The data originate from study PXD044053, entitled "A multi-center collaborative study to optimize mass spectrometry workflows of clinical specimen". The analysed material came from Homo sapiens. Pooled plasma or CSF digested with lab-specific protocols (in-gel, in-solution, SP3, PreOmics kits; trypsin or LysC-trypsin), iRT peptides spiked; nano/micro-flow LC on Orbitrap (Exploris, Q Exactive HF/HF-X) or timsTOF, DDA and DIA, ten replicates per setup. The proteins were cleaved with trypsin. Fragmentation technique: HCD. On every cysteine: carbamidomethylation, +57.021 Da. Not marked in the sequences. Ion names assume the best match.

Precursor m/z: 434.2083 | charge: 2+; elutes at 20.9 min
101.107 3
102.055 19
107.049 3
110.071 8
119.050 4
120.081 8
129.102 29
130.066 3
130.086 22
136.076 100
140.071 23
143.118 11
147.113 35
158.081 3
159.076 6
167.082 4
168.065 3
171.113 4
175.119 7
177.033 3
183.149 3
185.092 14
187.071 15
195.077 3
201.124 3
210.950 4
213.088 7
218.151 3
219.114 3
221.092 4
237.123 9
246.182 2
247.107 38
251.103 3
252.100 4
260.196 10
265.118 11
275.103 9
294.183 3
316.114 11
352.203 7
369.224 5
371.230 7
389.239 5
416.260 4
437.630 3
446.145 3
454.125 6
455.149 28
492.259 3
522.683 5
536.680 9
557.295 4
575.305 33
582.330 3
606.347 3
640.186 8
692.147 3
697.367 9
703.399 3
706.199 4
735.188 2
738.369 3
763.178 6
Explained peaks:
m/z 147.113: y1
m/z 260.196: y2
m/z 389.239: y3
m/z 575.305: y5
m/z 738.369: y6
m/z 129.102: y1-H2O
m/z 130.086: y1-NH3
m/z 371.230: y3-H2O
m/z 557.295: y5-H2O
m/z 275.103: b2-H2O
m/z 102.055: a1
m/z 265.118: a2
m/z 159.076: int(GE-CO)
m/z 187.071: int(GE)
m/z 221.092: int(YG)
m/z 316.114: int(GEE)
m/z 101.107: imm. K
m/z 136.076: imm. Y
Rank 1: EYGEEIK
Confidence in the match: firm
Modifications: none | Elemental formula: C38H58N8O15 | Share of listed intensity explained: 52% | Bond coverage: 5 of 6 | Protein match: Secretogranin-1 (CHGB, P05060) | Precursor neutral mass: 866.402 Da | Cleavage: one end was not made by the enzyme